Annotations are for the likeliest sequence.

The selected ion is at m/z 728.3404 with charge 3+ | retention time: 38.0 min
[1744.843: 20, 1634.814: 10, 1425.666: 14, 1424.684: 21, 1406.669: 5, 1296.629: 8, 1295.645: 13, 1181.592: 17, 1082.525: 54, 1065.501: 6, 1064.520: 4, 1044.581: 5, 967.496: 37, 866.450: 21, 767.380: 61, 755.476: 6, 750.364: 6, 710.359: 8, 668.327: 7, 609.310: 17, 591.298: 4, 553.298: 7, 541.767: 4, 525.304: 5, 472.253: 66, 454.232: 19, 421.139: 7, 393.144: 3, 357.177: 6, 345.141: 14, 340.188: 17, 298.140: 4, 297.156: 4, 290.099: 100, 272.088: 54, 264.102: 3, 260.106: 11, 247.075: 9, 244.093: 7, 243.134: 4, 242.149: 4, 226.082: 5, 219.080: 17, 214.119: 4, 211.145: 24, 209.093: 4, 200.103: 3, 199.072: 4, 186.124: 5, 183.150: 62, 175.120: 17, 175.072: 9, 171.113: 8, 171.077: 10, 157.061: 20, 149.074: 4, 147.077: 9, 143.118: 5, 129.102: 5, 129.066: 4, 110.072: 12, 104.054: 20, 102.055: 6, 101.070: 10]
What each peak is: 175.120 y1 +R | 472.253 y4 +PAE | 609.310 y5 +H | 710.359 y6 +T | 767.380 y7 +G | 866.450 y8 +V | 967.496 y9 +T | 1082.525 y10 +D | 541.767 y10 2+ | 1181.592 y11 +V | 591.298 y11 2+ | 1295.645 y12 +N | 1424.684 y13 +E | 1634.814 y15 +PI | 175.072 b2 +SS | 290.099 b3 +D | 421.139 b4 +M | 1064.520 y10-H2O | 1065.501 y10-NH3 | 1406.669 y13-H2O | 157.061 b2-H2O | 272.088 b3-H2O | 147.077 a2 | 393.144 a4 | 183.150 int. PI-CO | 186.124 int. NV-CO | 211.145 int. PI | 214.119 int. NV | 219.080 int. DM-CO | 226.082 int. EN-H2O | 243.134 int. IE | 244.093 int. EN | 247.075 int. DM | 260.106 int. MQ | 298.140 int. PAE | 340.188 int. PIE | 357.177 int. IEN | 454.232 int. PIEN | 553.298 int. PIENV | 668.327 int. PIENVD | 101.070 imm Q | 102.055 imm E | 104.054 imm M | 110.072 imm H
First choice: SSDMQPIENVDTVGTHPAER
Certainty: 99%
Mods: none
Elemental formula: C89H143N27O35S
Calculated monoisotopic mass: 2181.9961 Da
Mass error: +1.5 ppm
Bond coverage: 15 of 19
Order not fixed by the main ion series: P6-I7, P17-E19

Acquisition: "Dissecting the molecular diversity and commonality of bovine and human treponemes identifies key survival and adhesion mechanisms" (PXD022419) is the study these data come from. Experimental condition: material: cell pellet. The sample was digested using trypsin. MS instrument: Q Exactive.